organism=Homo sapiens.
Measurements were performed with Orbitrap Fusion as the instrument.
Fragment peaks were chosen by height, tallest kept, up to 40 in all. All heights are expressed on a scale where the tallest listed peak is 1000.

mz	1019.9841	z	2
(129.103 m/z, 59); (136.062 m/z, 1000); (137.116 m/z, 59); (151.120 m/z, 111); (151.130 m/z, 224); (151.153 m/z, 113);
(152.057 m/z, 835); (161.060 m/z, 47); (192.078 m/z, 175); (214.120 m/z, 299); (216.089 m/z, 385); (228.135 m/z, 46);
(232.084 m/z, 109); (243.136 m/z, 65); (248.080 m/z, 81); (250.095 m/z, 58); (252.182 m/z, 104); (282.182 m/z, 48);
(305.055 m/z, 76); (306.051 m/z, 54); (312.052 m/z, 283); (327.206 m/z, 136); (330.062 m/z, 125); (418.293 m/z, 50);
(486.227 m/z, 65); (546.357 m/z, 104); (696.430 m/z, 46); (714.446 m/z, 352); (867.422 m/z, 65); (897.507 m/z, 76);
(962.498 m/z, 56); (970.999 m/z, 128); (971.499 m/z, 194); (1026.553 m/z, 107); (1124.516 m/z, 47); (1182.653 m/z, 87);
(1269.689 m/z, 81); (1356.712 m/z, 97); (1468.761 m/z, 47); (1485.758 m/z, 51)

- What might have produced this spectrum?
  VNLEESSGVENS[Phospho]PAGAR[Label:13C(6)15N(4)]PK[Label:13C(6)15N(2)]
Confidence: very strong, 99%

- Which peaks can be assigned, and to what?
  714.446 y7
214.120 b2
971.499 precursor-H3PO4++ M+1
327.206 b3
970.999 precursor-H3PO4++
1026.553 y10-H3PO4
546.357 y5
252.182 y2
1356.712 y14-H3PO4
1182.653 y12-H3PO4
1269.689 y13-H3PO4
897.507 y9-H3PO4
486.227 internal-NLEE
137.116 y1-H2O
1485.758 y15-H3PO4
418.293 y3
1124.516 y10

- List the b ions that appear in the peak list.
  b2 and b3.

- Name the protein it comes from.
  Sec1 family domain-containing protein 1 (SCFD1, Q8WVM8), residues 292 to 310.

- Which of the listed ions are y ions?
  y2, y3, y5, y7 and y10.